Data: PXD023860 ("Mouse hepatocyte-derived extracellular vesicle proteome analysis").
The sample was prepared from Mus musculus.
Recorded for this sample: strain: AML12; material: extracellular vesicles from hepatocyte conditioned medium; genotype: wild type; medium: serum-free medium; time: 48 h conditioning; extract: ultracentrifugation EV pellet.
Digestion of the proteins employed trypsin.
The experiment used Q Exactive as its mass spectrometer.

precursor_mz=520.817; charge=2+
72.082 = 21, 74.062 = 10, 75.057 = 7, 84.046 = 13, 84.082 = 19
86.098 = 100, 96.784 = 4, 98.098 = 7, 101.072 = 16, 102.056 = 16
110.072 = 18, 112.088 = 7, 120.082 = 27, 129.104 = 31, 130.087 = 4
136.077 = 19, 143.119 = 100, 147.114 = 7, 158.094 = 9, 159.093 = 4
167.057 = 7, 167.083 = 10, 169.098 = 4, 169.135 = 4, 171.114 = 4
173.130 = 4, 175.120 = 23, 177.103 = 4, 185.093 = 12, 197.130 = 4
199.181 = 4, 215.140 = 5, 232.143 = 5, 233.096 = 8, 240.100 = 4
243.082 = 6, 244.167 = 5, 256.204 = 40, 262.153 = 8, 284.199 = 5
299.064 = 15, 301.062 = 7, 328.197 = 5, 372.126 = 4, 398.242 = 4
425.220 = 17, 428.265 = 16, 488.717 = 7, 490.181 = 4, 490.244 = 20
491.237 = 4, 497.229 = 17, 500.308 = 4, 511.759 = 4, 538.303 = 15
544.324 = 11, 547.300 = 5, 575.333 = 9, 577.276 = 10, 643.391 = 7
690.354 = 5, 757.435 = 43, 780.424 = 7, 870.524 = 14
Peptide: (+57.02)-ILNVAQGIR
Confidence in the match: 85%
Close rivals: anything else, probability 15%
Formula: C45H81N15O13
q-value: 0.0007
Protein's organism: Mus musculus
Observed mass: 1039.619 Da
Order taken from the database: A5-I8
Annotation:
immonium V: 72.082
immonium Q-NH3: 84.046
immonium L/I: 86.098
immonium Q: 101.072
immonium R-NH3: 112.088
a1: 143.119
y1-NH3: 158.094
b1: 171.114
y1: 175.120
a2: 256.204
b2: 284.199
y3-NH3: 328.197
b3: 398.242
y5: 544.324
y6: 643.391
y7: 757.435
y8: 870.524